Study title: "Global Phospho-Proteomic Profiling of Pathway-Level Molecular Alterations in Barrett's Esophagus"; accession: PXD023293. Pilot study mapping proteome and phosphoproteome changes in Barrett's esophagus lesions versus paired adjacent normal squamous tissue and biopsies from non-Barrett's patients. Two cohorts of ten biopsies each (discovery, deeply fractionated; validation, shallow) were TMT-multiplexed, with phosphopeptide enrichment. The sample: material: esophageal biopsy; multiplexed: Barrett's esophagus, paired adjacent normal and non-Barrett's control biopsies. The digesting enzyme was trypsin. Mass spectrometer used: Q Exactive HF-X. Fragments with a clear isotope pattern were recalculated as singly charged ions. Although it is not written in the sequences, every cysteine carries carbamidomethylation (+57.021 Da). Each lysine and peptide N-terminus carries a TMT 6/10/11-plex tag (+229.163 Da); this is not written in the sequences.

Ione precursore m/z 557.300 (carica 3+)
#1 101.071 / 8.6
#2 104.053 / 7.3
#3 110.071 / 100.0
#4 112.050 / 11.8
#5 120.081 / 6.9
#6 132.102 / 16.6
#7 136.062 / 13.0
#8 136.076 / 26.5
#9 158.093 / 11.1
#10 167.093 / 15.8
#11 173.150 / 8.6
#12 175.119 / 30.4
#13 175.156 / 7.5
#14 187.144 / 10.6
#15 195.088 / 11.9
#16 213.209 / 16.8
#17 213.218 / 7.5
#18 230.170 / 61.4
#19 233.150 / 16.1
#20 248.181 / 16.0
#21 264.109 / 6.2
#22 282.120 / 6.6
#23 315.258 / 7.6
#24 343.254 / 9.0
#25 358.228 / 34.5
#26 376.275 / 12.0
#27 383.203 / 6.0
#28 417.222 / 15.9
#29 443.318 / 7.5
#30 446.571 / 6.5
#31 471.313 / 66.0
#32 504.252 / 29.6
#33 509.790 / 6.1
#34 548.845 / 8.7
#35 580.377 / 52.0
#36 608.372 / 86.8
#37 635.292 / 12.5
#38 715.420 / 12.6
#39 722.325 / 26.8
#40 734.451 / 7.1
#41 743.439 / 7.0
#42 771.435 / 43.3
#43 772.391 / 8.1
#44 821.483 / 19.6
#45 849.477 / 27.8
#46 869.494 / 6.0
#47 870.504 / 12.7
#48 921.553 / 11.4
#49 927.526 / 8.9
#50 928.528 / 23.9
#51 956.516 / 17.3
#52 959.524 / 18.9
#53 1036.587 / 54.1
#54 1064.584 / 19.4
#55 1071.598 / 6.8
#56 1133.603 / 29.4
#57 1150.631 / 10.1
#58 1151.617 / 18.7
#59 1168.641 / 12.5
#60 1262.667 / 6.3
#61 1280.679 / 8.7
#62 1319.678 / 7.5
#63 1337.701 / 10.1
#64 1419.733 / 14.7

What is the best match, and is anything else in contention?
QLHYVGHSQGTTI
Confidence: 99%

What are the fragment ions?
ion	m/z
imm H	110.071
b(3)	608.372
b(2)	471.313
cleaved tag	230.170
a(7)	1036.587
a(3)	580.377
b(4)	771.435
b(1)	358.228
b(8)-18	1133.603
imm Y	136.076
b(7)	1064.584
b(8)	1151.617
y(1)	132.102
y(2)	233.150
int. GH-28	167.093
b(11)-18	1419.733
b(5)	870.504
int. GH	195.088
b(6)	927.526
imm Q	101.071
a(2)	443.318
b(10)-17	1319.678
a(4)	743.439
int. GHS	282.120
int. GHS-18	264.109

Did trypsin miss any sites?
None were missed.